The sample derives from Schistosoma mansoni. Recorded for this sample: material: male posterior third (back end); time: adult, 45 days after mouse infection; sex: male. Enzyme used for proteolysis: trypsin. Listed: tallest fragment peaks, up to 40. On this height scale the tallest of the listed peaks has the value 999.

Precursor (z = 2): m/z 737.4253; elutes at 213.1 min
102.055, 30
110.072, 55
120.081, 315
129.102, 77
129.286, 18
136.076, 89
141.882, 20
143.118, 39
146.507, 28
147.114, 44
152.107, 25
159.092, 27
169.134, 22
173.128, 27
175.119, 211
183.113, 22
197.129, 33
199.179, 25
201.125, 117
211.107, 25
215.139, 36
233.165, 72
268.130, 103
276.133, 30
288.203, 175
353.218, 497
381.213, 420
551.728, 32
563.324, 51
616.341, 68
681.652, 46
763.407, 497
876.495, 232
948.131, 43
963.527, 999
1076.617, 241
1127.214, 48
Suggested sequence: LNGIISLFQAEIR
Reliability: near certain
Could also be: nothing close
Modified residues: none
Elemental formula: C67H112N18O19
Backbone bonds with an ion: 7 of 12
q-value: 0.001
Neutral mass: 1472.836 Da
Matched peaks: 102.055 = immonium E | 120.081 = immonium F | 173.128 = int. IS-CO | 175.119 = y1 | 183.113 = int. IS-H2O | 201.125 = int. IS | 211.107 = b2-NH3 | 268.130 = b3-NH3 | 276.133 = int. FQ | 288.203 = y2 | 381.213 = b4-NH3 | 616.341 = y5 | 763.407 = y6 | 876.495 = y7 | 963.527 = y8 | 1076.617 = y9